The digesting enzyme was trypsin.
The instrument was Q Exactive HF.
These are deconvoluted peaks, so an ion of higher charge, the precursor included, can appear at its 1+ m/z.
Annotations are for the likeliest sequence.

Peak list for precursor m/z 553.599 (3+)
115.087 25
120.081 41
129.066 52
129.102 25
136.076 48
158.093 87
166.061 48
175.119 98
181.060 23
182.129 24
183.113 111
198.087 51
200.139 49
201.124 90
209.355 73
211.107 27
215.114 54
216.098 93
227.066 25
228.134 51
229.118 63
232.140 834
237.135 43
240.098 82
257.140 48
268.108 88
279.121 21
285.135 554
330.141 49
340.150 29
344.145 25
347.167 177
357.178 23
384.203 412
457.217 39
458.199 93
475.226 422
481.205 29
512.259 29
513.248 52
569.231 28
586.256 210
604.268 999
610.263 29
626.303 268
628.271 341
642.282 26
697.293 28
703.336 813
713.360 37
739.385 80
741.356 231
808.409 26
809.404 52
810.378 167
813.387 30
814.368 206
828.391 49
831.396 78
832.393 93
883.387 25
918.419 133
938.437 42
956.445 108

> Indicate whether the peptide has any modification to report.
Yep: deamidation on Q4 and deamidation on N5.

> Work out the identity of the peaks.
y1 +R 175.119, y2 +G 232.140, y3 +D 347.167, y4 +Q 475.226, y5 +E 604.268, y6 +V 703.336, y7 +Q 831.396, y8 +S 918.419, b2 +FH 285.135, b3 +V 384.203, b4 +Q(deam) 513.248, b5 +N(deam) 628.271, b6 +L 741.356, b7 +S 828.391, b8 +Q 956.445, y1-NH3 158.093, y2-NH3 215.114, y3-NH3 330.141, y4-H2O 457.217, y4-NH3 458.199, y5-H2O 586.256, y7-H2O 813.387, y7-NH3 814.368, b5-H2O 610.263, b7-H2O 810.378, b8-H2O 938.437, a2 257.140, a6 713.360, LS-H2O internal 183.113, SQ-H2O internal 198.087, QV-CO internal 200.139, LS internal 201.124, SQ internal 216.098, QV internal 228.134, VQ(deam) internal 229.118, HV internal 237.135, VQ(deam)N(deam) internal 344.145, QVE internal 357.178, HVQ(deam)N(deam) internal 481.205, immonium F 120.081

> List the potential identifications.
FHVQ(deam)N(deam)LSQVEQDGR
ID confidence: confident
Next best: n/a